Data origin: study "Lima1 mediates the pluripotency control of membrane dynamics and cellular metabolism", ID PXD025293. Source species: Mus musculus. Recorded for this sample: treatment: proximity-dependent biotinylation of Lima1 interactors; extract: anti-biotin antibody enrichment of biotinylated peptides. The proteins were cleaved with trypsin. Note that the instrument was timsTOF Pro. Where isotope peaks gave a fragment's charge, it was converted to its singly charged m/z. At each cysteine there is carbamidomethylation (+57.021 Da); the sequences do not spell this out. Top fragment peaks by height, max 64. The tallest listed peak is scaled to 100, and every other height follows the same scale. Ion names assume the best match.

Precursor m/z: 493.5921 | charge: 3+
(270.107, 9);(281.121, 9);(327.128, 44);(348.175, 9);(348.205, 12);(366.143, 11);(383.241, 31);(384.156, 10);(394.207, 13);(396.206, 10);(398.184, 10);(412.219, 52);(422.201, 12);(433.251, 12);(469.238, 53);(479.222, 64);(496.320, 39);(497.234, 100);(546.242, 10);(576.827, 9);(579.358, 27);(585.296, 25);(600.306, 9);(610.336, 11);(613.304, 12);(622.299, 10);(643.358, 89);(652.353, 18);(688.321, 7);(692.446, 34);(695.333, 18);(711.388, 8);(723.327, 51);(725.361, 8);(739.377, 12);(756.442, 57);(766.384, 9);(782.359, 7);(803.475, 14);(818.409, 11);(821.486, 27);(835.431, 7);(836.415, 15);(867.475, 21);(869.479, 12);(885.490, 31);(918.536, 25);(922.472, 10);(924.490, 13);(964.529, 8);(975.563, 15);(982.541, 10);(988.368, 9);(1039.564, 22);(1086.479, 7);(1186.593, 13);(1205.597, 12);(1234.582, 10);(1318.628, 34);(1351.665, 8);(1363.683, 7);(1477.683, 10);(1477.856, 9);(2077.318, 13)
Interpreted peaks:
m/z 383.241: y3 +HVK
m/z 496.320: y4 +L
m/z 643.358: y5 +M(ox)
m/z 756.442: y6 +L
m/z 885.490: y7 +E
m/z 982.541: y8 +P
m/z 1039.564: y9 +G
m/z 576.827: y10(2+) +I
m/z 270.107: b3 +PGD
m/z 327.128: b4 +G
m/z 497.234: b6 +IG
m/z 723.327: b8 +PE
m/z 836.415: b9 +L
m/z 579.358: y5-CH4SO
m/z 692.446: y6-CH4SO
m/z 821.486: y7-CH4SO
m/z 867.475: y7-H2O
m/z 918.536: y8-CH4SO
m/z 964.529: y8-H2O
m/z 975.563: y9-CH4SO
m/z 1363.683: y13-H2O
m/z 422.201: b5-H2O
m/z 479.222: b6-H2O
m/z 818.409: b9-H2O
m/z 469.238: a6
m/z 695.333: a8
m/z 398.184: M(ox)LH internal
m/z 600.306: PELM(ox)L internal
Possible sequences:
1. PGDGIGPELM(ox)LHVK (prob. 0.99)
Formula: C65H107N17O20S
Monoisotopic mass: 1477.7599 Da
Precursor mass error: -3.7 ppm
Protein match: Isocitrate dehydrogenase [NAD] subunit gamma 1, mitochondrial (Idh3g, P70404)
Organism: Mus musculus
Order not shown by the fragments: P1-D3, H12-K14